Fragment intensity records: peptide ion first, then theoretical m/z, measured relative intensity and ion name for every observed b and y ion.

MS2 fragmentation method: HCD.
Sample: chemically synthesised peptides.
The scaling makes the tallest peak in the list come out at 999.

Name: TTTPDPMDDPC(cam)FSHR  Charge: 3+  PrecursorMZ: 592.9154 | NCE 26
203.103|170 <b2> / 399.210|110 <y3> / 402.185|549 <y6 2+> / 459.698|90 <y7 2+> / 517.211|20 <y8 2+> / 546.278|120 <y4> / 582.732|20 <y9 2+> / 631.258|999 <y10 2+> /
688.772|140 <y11 2+> / 706.309|50 <y5> / 737.298|739 <y12 2+> / 787.822|450 <y13 2+> / 803.362|400 <y6> / 918.389|30 <y7> / 1033.416|90 <y8> / 1164.456|30 <y9> /
1261.509|80 <y10>

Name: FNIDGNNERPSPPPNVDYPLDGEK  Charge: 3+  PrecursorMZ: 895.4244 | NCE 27
147.113|40 <y1> / 262.119|999 <b2> / 333.177|210 <y3> / 375.203|100 <b3> / 448.204|50 <y4> / 490.230|70 <b4> / 530.744|10 <b9 2+> / 547.251|10 <b5> /
622.786|50 <b11 2+> / 623.801|50 <y11 2+> / 658.341|230 <y6> / 661.294|10 <b6> / 671.313|60 <b12 2+> / 672.328|270 <y12 2+> / 720.854|729 <y13 2+> / 768.365|10 <b14 2+> /
775.337|10 <b7> / 812.896|50 <y15 2+> / 821.404|250 <y7> / 825.387|40 <b15 2+> / 874.921|30 <b16 2+> / 890.947|90 <y16 2+> / 936.431|160 <y8> / 955.468|50 <y17 2+> /
1012.490|110 <y18 2+> / 1013.966|30 <b18 2+> / 1035.499|70 <y9> / 1060.481|80 <b9> / 1062.493|20 <b19 2+> / 1069.511|90 <y19 2+> / 1098.022|430 <y20 2+> / 1149.542|70 <y10> /
1155.535|769 <y21 2+> / 1212.077|420 <y22 2+> / 1244.565|220 <b11> / 1246.595|270 <y11> / 1269.099|60 <y23 2+> / 1269.580|90 <b23 2+> / 1341.618|10 <b12> / 1343.648|180 <y12> /
1440.701|60 <y13>

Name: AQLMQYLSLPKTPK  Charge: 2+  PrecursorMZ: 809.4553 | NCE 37
147.113|180 <y1> / 200.103|999 <b2> / 244.166|330 <y2> / 313.187|490 <b3> / 345.213|230 <y3> / 444.228|50 <b4> / 570.361|490 <y5> / 770.477|90 <y7> /
883.561|140 <y8> / 1046.625|140 <y9> / 1174.683|50 <y10> / 1305.724|70 <y11> / 1418.808|50 <y12>